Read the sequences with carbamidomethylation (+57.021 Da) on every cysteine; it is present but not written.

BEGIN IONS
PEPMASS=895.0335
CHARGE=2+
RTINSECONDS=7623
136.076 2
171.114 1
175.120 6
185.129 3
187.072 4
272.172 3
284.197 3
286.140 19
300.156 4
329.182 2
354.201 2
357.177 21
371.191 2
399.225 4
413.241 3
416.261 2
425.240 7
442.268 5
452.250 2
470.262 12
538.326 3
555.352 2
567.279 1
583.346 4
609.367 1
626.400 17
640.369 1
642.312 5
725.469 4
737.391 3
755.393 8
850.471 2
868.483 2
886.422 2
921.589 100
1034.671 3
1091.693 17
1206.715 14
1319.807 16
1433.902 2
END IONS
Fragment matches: 175.12 -> y1 +R, 416.26 -> y3 +LQ, 626.40 -> y5 +PI, 725.47 -> y6 +V, 921.59 -> y8 +PV, 1034.67 -> y9 +I, 1091.69 -> y10 +G, 1206.72 -> y11 +D, 1319.81 -> y12 +L, 187.07 -> b2 +GE, 286.14 -> b3 +V, 357.18 -> b4 +A, 470.26 -> b5 +I, 583.35 -> b6 +L, 755.39 -> b8 +DG, 868.48 -> b9 +I, 609.37 -> y5-NH3, 452.25 -> b5-H2O, 737.39 -> b8-H2O, 850.47 -> b9-H2O, 329.18 -> a4, 442.27 -> a5, 555.35 -> a6, 171.11 -> internal VA, 185.13 -> internal AI, 284.20 -> internal VAI, 300.16 -> internal EVA, 399.23 -> internal ILDG, 413.24 -> internal EVAI
Interpretation: GEVAILDGIPVVPILQR
Conf.: 0.99
Mods: none
Molecular formula: C82H141N21O23
Share of listed intensity explained: 90%
Bonds covered: 12 of 16
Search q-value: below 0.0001
Source protein: Monosaccharide ABC transporter substrate-binding protein, CUT2 family (Pden_2160, A1B408)

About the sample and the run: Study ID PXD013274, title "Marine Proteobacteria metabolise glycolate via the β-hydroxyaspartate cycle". The sample was prepared from Paracoccus denitrificans PD1222. Conditions of this sample: strain: PD1222; material: cells; time: mid-exponential phase; extract: SDS lysate, tryptic peptides (SP3). Proteins were cut into peptides with trypsin. Mass spectrometer used: Q Exactive.